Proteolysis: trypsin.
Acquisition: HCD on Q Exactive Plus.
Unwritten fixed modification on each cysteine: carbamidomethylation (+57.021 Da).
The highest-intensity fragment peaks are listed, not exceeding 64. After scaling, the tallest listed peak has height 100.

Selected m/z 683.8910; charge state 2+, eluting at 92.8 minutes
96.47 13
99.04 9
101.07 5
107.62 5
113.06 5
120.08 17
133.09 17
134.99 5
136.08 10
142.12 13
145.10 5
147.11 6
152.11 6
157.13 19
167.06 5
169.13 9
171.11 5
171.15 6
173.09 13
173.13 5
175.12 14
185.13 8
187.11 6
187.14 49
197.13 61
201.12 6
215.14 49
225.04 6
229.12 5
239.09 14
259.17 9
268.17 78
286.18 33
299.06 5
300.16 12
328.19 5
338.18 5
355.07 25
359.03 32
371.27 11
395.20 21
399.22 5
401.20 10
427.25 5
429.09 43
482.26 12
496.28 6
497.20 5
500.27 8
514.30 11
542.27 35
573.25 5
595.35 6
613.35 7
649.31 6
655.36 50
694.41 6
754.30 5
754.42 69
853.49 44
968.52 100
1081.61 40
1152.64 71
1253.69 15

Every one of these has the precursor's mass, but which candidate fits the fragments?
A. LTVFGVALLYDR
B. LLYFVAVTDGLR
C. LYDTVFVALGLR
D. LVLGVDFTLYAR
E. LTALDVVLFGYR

E, peptide LTALDVVLFGYR. The counts of b and y ions that match are 4 for A, 2 for B, 2 for C, 2 for D and 15 for E.

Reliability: 0.99
Fragment assignments: y8+ at 968.52, b3-H2O+ at 268.17, y10+ at 1152.64, y6+ at 754.42, b2-H2O+ at 197.13, y5+ at 655.36, b2+ at 215.14, a2+ at 187.14, y7+ at 853.49, y9+ at 1081.61, y4+ at 542.27, b3+ at 286.18, y3+ at 395.20, int. AL-CO at 157.13, immonium F at 120.08, y11+ at 1253.69, y1+ at 175.12, int. TA at 173.09, int. ALD at 300.16, immonium Y at 136.08, int. TALD at 401.20, int. AL at 185.13, b6+ at 613.35, b5-H2O+ at 496.28, b6-H2O+ at 595.35, int. LD-CO at 201.12, b7-H2O+ at 694.41, int. LDV at 328.19, int. TA-CO at 145.10, y7++ at 427.25, int. LD at 229.12, y2+ at 338.18